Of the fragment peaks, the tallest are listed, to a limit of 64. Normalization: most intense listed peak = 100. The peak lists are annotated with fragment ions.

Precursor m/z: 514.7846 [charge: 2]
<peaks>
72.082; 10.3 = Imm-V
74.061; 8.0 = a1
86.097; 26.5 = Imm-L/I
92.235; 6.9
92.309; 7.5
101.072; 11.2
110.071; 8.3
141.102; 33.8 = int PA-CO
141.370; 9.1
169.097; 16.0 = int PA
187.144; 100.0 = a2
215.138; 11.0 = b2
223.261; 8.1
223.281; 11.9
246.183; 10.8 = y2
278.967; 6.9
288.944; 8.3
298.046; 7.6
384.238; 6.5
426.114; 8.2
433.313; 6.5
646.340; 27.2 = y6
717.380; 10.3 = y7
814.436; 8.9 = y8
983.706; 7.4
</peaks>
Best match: TLPAAAEEVK
Confidence: 90%
Chemical formula: C45H77N11O16 | Source protein: Mitochondrial pyruvate carrier (SMACR_02884, A0A8S8ZMQ5) | Protein positions: 143-152 | Taxon: Sordaria macrospora | Observed mass: 1027.555 Da | Residues the ladder does not order: T1-L2, A5-E8, V9-K10

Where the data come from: Source organism: Sordaria macrospora. Sample conditions: material: mycelium, biotin affinity-enriched proteins; medium: Biomalt maize medium. The enzyme used for digestion was trypsin. Spectrometer: Q Exactive HF. Charge deconvolution was applied to those fragments whose charge was readable.